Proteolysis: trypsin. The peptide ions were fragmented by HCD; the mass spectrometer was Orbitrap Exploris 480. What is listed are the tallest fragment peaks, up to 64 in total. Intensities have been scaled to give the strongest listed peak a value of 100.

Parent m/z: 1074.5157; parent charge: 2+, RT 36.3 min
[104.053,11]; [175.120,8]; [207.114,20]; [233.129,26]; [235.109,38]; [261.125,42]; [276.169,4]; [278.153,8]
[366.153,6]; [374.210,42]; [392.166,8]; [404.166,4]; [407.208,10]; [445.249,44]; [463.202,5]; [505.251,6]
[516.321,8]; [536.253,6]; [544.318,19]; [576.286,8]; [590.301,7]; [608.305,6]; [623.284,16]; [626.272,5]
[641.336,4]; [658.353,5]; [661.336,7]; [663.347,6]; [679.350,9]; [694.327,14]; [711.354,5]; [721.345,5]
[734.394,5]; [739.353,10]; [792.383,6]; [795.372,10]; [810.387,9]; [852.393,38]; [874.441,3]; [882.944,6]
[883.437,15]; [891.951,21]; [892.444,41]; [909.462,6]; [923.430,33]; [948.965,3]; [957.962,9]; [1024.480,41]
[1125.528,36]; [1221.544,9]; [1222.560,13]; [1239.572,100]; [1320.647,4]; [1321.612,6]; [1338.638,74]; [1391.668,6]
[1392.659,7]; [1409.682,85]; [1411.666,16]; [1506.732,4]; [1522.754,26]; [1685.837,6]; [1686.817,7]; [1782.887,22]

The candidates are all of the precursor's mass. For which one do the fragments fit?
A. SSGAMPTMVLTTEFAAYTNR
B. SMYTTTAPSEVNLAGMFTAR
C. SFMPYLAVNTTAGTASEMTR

Answer C: SFMPYLAVNTTAGTASEMTR. Count of matched b and y ions: 2 for A, 1 for B and 25 for C.

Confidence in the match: 99%
Fragment ions:
* 104.053 = imm M
* 175.120 = y1
* 207.114 = a2
* 233.129 = PY-CO internal
* 235.109 = b2
* 261.125 = PY internal
* 276.169 = y2
* 366.153 = b3
* 374.210 = PYL internal
* 392.166 = MPY internal
* 407.208 = y3
* 445.249 = PYLA internal
* 463.202 = b4
* 505.251 = MPYL internal
* 536.253 = y4
* 544.318 = PYLAV internal
* 623.284 = y5
* 626.272 = b5
* 694.327 = y6
* 711.354 = a6
* 721.345 = b6-H2O
* 739.353 = b6
* 792.383 = b7-H2O
* 795.372 = y7
* 810.387 = b7
* 852.393 = y8
* 882.944 = y17-H2O 2+
* 883.437 = y17-NH3 2+
* 891.951 = y17 2+
* 892.444 = y17 2+ iso1
* 909.462 = b8
* 923.430 = y9
* 1024.480 = y10
* 1125.528 = y11
* 1222.560 = y12-NH3
* 1239.572 = y12
* 1321.612 = y13-NH3
* 1338.638 = y13
* 1391.668 = y14-H2O
* 1392.659 = y14-NH3
* 1409.682 = y14
* 1522.754 = y15
* 1685.837 = y16
* 1782.887 = y17